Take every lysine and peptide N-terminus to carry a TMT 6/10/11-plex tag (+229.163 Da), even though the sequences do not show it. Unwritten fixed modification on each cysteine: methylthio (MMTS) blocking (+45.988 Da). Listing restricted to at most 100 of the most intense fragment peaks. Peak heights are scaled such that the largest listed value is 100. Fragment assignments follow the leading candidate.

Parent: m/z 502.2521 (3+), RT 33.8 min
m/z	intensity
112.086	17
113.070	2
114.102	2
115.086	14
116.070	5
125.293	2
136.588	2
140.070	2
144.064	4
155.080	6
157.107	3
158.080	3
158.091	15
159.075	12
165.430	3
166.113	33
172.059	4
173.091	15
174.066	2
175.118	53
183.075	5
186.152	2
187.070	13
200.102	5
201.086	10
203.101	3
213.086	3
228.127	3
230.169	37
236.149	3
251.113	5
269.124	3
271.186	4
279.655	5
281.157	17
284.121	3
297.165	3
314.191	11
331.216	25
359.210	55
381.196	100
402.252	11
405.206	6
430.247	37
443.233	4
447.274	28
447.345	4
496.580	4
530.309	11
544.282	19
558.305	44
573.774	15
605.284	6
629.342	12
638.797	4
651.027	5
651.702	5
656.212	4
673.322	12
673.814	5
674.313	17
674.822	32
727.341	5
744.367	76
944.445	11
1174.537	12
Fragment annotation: 175.118 -> y1 +R, 331.216 -> y2 +R, 166.113 -> y2++, 281.157 -> y4++ +TE, 381.196 -> y6++ +AE, 573.774 -> y10++, 359.210 -> b1 +E, 430.247 -> b2 +A, 558.305 -> b3 +Q, 629.342 -> b4 +A, 744.367 -> b5 +D, 944.445 -> b7 +AE, 1174.537 -> b9 +TE, 157.107 -> y1-H2O, 158.091 -> y1-NH3, 314.191 -> y2-NH3, 443.233 -> y3-NH3, 544.282 -> y4-NH3, 673.322 -> y5-NH3, 727.341 -> b5-NH3, 402.252 -> a2, 530.309 -> a3, 496.580 -> precursor-NH3+++, 159.075 -> internal-AD-CO, 173.091 -> internal-AE-CO, 183.075 -> internal-AE-H2O, 187.070 -> internal-AD, 200.102 -> internal-AQ, 201.086 -> internal-AE, 112.086 -> R-NH3 immonium, 230.169 -> cleaved tag
Putative peptide: EAQADAETERR
Est. probability: 0.99
Modified residues: only the fixed ones | Formula: C57[13C]4H102N19[15N]O24 | Error: -9.0 ppm | Intensity explained: 77% | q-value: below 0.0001 | Taxon: Rattus norvegicus | Residues whose order the peaks leave open: A6-E7, T8-E9

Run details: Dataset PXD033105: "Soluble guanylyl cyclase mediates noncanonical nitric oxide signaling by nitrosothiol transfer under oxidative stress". Species listed for the study: Mus musculus and Rattus norvegicus. Enzymatic digestion was performed using trypsin. What were the spectra measured on? Q Exactive HF.